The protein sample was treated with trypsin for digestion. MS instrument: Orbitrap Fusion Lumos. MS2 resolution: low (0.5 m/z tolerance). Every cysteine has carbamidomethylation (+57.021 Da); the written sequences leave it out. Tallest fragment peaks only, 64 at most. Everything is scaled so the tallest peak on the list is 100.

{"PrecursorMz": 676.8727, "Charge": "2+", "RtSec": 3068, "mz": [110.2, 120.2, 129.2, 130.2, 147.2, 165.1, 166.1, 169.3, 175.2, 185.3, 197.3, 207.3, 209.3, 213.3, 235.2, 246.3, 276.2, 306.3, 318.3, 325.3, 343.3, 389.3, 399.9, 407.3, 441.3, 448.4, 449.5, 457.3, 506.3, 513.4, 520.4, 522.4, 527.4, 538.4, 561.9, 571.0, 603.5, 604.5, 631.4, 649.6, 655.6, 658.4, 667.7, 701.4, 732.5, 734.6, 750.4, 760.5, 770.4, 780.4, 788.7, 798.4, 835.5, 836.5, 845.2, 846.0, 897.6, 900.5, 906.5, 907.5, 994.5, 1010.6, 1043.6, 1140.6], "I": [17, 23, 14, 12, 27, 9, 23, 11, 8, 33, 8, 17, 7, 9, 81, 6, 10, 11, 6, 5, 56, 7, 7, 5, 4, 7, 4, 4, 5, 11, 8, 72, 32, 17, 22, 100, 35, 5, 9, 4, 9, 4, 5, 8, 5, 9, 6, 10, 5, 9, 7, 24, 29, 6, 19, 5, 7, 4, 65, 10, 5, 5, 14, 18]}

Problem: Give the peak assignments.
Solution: 147.2 y1, 246.3 y2, 343.3 y3, 506.3 y4, 603.5 y5, 734.6 y6, 835.5 y7, 906.5 y8, 1043.6 y9, 522.4 y9(2+), 1140.6 y10, 571.0 y10(2+), 213.3 b2, 750.4 b7, 1010.6 b9, 129.2 y1-H2O, 325.3 y3-H2O, 513.4 y9-H2O(2+), 561.9 y10-H2O(2+), 732.5 b7-H2O, 185.3 a2, 110.2 immonium H, 604.5 y5+i, 836.5 y7+i, 907.5 y8+i

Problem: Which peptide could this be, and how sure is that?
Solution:
1. LVPHATMPYPVK | 99%